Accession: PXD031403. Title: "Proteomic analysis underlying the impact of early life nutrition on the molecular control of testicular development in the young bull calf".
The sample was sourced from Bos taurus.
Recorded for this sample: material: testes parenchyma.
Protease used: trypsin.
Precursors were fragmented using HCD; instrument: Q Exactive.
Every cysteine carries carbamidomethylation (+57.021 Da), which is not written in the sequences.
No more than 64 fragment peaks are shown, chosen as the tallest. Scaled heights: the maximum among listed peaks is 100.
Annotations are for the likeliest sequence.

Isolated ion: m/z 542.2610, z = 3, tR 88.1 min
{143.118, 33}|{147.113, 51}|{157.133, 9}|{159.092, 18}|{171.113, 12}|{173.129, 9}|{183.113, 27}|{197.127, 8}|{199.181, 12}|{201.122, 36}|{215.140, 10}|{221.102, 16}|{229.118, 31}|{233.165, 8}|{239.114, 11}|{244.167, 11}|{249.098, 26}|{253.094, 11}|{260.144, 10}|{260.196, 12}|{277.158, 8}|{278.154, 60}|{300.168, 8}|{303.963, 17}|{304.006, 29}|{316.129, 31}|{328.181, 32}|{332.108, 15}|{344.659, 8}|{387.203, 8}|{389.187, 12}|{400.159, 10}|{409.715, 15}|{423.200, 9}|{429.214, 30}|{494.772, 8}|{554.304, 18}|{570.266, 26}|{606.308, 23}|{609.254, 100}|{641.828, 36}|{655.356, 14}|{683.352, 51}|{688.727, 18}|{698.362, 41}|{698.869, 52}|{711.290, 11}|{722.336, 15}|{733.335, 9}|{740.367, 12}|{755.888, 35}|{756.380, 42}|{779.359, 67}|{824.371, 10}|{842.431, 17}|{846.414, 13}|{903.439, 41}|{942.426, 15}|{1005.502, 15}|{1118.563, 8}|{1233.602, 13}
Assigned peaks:
m/z 147.11: y1
m/z 278.15: y2
m/z 609.25: y5
m/z 722.34: y6
m/z 779.36: y7
m/z 942.43: y8
m/z 171.11: b2
m/z 423.20: b4
m/z 570.27: b5
m/z 683.35: b6
m/z 846.41: b7
m/z 903.44: b8
m/z 260.14: y2-H2O
m/z 389.19: y3-H2O
m/z 143.12: a2
m/z 655.36: a6
m/z 332.11: SDE internal
m/z 400.16: DHF internal
Best hit: GLDHFLYGLSDEMK (0.99)
Mass error: +0.5 ppm
Intensity explained: 41%
Backbone bonds with an ion: 9 of 13
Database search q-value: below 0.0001
Source protein: Pitrilysin metalloproteinase 1 (PITRM1, F1MFA3)
Location: 965-978
Protein's organism: Bos taurus